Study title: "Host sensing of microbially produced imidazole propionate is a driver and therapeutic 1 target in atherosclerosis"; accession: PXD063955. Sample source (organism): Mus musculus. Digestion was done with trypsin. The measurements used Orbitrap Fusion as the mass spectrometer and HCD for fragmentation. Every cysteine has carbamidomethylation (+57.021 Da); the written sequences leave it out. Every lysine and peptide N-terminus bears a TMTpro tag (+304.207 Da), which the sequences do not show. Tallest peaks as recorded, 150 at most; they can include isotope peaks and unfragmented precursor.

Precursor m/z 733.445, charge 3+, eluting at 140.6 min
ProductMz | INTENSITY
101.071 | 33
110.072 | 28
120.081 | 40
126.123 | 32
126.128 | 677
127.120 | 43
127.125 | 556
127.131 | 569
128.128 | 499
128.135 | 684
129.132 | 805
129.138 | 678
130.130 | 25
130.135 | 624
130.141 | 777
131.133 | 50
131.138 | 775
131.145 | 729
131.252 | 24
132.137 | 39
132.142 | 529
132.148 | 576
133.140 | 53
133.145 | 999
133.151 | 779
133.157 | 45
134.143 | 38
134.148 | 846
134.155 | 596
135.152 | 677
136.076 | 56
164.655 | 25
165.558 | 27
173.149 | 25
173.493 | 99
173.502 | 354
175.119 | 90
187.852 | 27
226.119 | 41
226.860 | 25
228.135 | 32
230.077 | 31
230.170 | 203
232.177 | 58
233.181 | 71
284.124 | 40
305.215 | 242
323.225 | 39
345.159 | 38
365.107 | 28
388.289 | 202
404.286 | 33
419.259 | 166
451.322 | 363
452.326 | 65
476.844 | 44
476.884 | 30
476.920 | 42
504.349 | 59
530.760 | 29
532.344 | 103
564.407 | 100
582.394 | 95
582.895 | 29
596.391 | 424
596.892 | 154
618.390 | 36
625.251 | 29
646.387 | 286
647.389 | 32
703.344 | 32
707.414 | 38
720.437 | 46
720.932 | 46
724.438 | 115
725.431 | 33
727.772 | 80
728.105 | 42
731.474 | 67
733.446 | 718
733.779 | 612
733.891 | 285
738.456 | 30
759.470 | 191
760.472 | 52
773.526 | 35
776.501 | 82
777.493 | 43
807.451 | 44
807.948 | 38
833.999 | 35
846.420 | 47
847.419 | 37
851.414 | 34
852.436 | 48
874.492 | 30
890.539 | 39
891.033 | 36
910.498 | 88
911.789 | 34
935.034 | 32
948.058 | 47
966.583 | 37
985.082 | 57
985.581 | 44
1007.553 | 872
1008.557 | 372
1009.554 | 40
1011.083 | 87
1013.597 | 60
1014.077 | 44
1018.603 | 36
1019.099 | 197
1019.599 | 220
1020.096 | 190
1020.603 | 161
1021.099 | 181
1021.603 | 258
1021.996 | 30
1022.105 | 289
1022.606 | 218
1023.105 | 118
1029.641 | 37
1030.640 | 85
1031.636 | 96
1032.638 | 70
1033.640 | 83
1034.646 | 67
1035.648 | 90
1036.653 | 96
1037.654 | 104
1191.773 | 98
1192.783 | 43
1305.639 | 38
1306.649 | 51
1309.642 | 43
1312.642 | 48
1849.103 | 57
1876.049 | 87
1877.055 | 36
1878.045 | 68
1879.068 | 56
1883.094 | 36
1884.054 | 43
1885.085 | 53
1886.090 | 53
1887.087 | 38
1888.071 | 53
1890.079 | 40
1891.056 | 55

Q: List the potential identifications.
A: NLNLKPGECLK 99%

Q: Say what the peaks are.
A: 126.123 tag reporter, 126.128 tag reporter, 127.120 tag reporter, 127.125 tag reporter, 127.131 tag reporter, 128.128 tag reporter, 128.135 tag reporter, 129.132 tag reporter, 129.138 tag reporter, 130.130 tag reporter, 130.135 tag reporter, 130.141 tag reporter, 131.133 tag reporter, 131.138 tag reporter, 131.145 tag reporter, 132.137 tag reporter, 132.142 tag reporter, 132.148 tag reporter, 133.140 tag reporter, 133.145 tag reporter, 133.151 tag reporter, 133.157 tag reporter, 134.143 tag reporter, 134.148 tag reporter, 134.155 tag reporter, 135.152 tag reporter, 284.124 internal-PGE, 305.215 whole tag, 419.259 b1, 451.322 y1, 452.326 y1 M+1, 504.349 a2, 532.344 b2, 564.407 y2, 596.391 b5++, 596.892 b5++ M+1, 618.390 a3, 646.387 b3, 647.389 b3 M+1, 707.414 y3-NH3, 720.437 y7++, 720.932 y7++ M+1, 724.438 y3, 727.772 prec-NH3+++, 728.105 prec-NH3+++ M+1, 731.474 a4, 733.446 prec+++, 733.779 prec+++ M+1, 759.470 b4, 760.472 b4 M+1, 773.526 internal-LNLK, 833.999 y9++, 890.539 y10++, 891.033 y10++ M+1, 910.498 y5, 1007.553 y6, 1008.557 y6 M+1, 1009.554 y6 M+2, 1191.773 b5, 1192.783 b5 M+1

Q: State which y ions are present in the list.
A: y1, y2, y3, y5, y6, y7, y9 and y10.

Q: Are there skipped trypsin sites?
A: None present.